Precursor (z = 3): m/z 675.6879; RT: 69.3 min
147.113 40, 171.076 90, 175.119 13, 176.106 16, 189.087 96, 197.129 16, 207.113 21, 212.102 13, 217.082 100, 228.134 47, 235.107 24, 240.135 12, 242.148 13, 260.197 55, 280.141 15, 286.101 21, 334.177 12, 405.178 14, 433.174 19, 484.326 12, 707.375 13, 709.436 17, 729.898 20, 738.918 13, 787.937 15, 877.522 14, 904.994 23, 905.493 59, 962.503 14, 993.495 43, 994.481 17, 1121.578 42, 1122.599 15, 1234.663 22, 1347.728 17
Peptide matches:
1. TDSFVQILKDNDLFELK	0.99
PTMs: none; Formula: C92H145N21O30; Monoisotopic mass: 2024.0466 Da; Precursor mass error: -2.3 ppm; Share of listed intensity explained: 65%; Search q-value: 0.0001; Taxon: Caulobacter vibrioides; Order taken from the database: S3-F4, V5-Q6, D10-E15
Annotated peaks: 147.113 = y1, 189.087 = a2, 207.113 = internal-SF-CO, 217.082 = b2, 228.134 = internal-VQ, 235.107 = internal-SF, 242.148 = internal-QI, 260.197 = y2, 286.101 = b3-H2O, 334.177 = internal-SFV, 433.174 = b4-H2O, 729.898 = y12-NH3++, 787.937 = y13++, 904.994 = y15++, 962.503 = y16++, 993.495 = y8, 1121.578 = y9, 1234.663 = y10, 1347.728 = y11

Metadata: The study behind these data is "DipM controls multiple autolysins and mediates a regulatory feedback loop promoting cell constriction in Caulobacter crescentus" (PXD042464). This sample is of Caulobacter vibrioides origin. Recorded for this sample: strain: NA1000 derivative; material: cells; extract: anti-FLAG co-immunoprecipitation after formaldehyde crosslinking. Cleaved with trypsin. Acquisition: HCD on Q Exactive Plus.